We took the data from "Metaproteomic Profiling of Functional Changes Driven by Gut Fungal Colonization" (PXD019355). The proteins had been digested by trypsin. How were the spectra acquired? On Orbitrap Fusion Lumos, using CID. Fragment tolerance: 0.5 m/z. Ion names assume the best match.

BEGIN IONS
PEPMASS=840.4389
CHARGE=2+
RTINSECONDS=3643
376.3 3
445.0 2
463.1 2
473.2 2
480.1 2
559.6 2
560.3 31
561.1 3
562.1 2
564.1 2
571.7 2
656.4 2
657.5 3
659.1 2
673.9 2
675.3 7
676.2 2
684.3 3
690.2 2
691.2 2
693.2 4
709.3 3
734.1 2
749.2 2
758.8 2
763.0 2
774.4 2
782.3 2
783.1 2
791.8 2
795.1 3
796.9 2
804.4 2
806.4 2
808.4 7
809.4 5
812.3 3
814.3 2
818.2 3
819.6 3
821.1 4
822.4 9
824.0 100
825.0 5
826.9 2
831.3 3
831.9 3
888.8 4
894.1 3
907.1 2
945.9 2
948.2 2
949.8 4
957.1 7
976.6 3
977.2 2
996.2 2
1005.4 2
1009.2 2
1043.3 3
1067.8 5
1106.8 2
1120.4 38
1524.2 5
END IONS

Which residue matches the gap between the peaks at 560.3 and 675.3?
It works out to 115.0, which fits aspartate (D) (residue mass 115.0).

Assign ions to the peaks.
376.3 y1 | 560.3 y3 | 561.1 y3+i | 656.4 a4 | 675.3 y4 | 676.2 y4+i | 684.3 b4 | 690.2 y10(2+) | 948.2 b6 | 1120.4 b8

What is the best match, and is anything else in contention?
(tmt)-AYGYYTGDPSK(tmt), probability 0.98

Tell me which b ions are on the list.
b4, b6 and b8.